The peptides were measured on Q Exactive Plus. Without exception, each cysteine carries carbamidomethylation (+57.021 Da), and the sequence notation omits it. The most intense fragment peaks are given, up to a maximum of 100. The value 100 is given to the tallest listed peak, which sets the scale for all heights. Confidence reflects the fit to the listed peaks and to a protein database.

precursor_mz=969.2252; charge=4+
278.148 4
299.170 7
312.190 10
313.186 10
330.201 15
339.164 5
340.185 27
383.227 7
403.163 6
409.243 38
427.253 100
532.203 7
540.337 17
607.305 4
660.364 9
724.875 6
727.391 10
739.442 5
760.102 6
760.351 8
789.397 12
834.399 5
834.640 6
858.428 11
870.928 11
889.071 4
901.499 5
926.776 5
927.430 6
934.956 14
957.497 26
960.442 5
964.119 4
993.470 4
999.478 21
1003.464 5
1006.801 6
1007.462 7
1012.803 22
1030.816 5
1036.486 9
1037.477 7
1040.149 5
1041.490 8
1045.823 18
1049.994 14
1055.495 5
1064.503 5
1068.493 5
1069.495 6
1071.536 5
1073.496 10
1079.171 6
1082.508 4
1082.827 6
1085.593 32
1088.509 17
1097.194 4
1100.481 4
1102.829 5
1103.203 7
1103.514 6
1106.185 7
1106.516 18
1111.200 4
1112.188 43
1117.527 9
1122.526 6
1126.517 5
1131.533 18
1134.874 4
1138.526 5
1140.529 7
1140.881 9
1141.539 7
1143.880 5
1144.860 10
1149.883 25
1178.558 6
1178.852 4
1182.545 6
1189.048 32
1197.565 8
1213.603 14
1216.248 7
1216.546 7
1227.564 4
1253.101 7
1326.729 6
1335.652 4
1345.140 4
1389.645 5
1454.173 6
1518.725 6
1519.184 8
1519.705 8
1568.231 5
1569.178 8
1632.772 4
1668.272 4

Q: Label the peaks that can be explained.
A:
427.253  y_4
1112.188  b_27^3
409.243  y_4-H2O
1085.593  b_9
1189.048  b_19^2
957.497  b_8
1149.883  b_28^3
1012.803  b_24^3
999.478  b_16^2
1131.533  b_18^2
1045.823  b_25^3
540.337  y_5
1088.509  b_26^3
330.201  y_3
934.956  b_15^2
1049.994  b_17^2
789.397  b_13^2
870.928  b_14^2
858.428  b_7
312.190  y_3-H2O
313.186  int. QAL
727.391  b_6
1041.490  b_17-NH3^2
1253.101  b_20^2
383.227  int. ALPT
1140.529  y_19-NH3^2
299.170  int. VQA
532.203  int. CLEE
403.163  int. CLE
1122.526  b_18-H2O^2
724.875  b_12^2
1454.173  b_23^2
1389.645  b_22^2
1568.231  b_25^2
926.776  b_22^3
889.071  b_21^3

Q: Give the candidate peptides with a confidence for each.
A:
- RPTCVIMVKPHEEYQETYDKCLEEVQALPTPL (prob. 0.99)

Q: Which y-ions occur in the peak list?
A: y3, y4 and y5.

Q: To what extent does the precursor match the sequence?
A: Error in ppm: -1.8 (calculated m/z 969.2270).

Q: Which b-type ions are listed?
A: b6, b7, b8, b9, b12, b13, b14, b15, b16, b17, b18, b19, b20, b21, b22, b23, b24, b25, b26, b27 and b28.

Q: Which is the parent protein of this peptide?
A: H/ACA ribonucleoprotein complex subunit 2 (Nhp2, Q9CRB2), residues 122 to 153.